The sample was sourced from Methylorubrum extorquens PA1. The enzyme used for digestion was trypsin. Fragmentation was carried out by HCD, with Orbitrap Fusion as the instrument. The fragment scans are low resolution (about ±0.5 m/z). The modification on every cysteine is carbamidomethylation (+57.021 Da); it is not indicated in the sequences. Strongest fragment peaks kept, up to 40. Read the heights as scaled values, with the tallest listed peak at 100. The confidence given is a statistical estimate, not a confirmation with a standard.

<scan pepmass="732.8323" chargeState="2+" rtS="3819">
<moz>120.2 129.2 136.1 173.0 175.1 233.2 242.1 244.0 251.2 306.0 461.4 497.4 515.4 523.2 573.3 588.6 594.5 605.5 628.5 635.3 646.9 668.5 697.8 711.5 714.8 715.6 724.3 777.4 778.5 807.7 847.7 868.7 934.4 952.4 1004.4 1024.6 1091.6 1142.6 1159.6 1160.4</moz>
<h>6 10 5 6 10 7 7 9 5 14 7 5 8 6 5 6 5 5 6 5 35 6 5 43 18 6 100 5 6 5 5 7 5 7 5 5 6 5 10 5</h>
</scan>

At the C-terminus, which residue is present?
R = arginine.

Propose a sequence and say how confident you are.
- [Carbamyl]-EALRDAMAEEMR - 0.85

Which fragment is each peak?
b1	173.0
y1	175.1
b2	244.0
y2	306.0
y5	635.3
y11^2	646.9
y8-H2O	934.4
y8	952.4
b10	1159.6

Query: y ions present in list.
y1, y2, y5, y8 and y11.